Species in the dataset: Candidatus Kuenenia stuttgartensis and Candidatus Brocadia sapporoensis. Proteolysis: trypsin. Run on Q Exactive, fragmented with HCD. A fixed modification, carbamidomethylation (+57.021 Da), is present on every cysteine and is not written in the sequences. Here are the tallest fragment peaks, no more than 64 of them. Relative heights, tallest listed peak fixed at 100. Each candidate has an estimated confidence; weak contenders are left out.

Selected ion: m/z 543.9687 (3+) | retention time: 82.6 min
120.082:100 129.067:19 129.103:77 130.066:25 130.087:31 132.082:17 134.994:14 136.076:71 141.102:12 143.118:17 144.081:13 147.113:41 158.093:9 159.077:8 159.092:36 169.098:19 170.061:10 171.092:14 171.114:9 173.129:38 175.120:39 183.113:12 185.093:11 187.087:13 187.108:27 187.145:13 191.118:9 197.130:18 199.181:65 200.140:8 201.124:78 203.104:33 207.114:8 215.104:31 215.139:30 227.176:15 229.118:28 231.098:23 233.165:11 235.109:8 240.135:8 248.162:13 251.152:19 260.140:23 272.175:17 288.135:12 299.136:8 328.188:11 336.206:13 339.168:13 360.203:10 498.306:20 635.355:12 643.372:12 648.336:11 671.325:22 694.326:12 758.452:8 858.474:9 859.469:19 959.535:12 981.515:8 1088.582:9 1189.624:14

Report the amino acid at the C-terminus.
Lysine, symbol K.

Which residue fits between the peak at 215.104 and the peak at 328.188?
Spacing 113.084 -> leucine or isoleucine (L/I), residue mass 113.084.

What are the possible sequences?
VDIITESNFLHLTK (almost certain, 99%)

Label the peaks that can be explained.
120.082 = imm. F, 129.103 = y1-18, 147.113 = y1, 130.087 = y1-17, 215.104 = b2, 187.108 = a2, 498.306 = y4, 1189.624 = y10, 248.162 = y2, 959.535 = y8, 328.188 = b3, 1088.582 = y9

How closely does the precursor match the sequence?
The error is +4.2 ppm relative to the theoretical m/z of 543.9664.